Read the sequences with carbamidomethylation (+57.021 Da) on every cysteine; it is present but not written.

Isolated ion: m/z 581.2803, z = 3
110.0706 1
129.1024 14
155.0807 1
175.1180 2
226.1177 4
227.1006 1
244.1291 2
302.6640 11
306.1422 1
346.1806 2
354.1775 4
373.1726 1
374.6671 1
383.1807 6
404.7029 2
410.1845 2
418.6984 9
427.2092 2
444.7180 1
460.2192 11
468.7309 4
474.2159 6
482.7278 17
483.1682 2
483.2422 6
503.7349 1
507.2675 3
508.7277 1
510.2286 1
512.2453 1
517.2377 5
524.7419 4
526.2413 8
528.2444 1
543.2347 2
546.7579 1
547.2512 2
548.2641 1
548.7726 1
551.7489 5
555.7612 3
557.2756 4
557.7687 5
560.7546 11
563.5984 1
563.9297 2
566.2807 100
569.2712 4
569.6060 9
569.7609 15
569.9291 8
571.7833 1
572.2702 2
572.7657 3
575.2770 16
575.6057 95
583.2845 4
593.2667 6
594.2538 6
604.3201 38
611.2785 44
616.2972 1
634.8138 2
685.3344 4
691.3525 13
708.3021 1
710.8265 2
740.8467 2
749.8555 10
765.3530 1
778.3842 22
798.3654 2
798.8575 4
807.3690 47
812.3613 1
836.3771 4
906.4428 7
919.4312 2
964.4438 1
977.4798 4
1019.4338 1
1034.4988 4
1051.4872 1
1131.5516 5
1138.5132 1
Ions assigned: {"110.07": "imm. H", "155.08": "internal PG", "175.12": "y1", "226.12": "b2-H2O", "227.10": "b2-NH3", "244.13": "b2", "302.66": "y5++", "306.14": "b5++", "346.18": "y6++", "354.18": "internal PGAQ", "373.17": "b3", "374.67": "b7-NH3++", "383.18": "b7++", "410.18": "b8-NH3++", "418.70": "b8++", "444.72": "y8-H2O++", "474.22": "b4", "482.73": "b9++", "507.27": "y4", "517.24": "b10-H2O++", "526.24": "b10++", "528.24": "internal PGAQSS", "557.28": "y11-H2O++", "557.77": "y11-NH3++", "560.75": "b11-H2O++", "566.28": "y11++", "569.76": "b11++", "575.28": "parent-H2O+++", "575.61": "parent-NH3+++", "583.28": "a5", "593.27": "b5-H2O", "594.25": "b5-NH3", "604.32": "y5", "611.28": "b5", "634.81": "y12++", "685.33": "y13++", "691.35": "y6", "710.83": "b14++", "740.85": "y14-H2O++", "749.86": "y14++", "765.35": "b7", "778.38": "y7", "798.37": "y15-H2O++", "798.86": "y15-NH3++", "807.37": "y15++", "906.44": "y8", "964.44": "b9", "977.48": "y9", "1034.50": "y10", "1051.49": "b10", "1131.55": "y11", "1138.51": "b11"}
What it could be:
1) KDETHPGAQSSPANFR [99%]
Modifications: none
Calculated mass: 1740.8180 Da
Precursor mass error: +0.6 ppm
Share of listed intensity explained: 84%
Order not fixed by the main ion series: A13-N14

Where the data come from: Sample details: run type: standard. Fragmentation type: HCD. Sample: chemically synthesised peptides.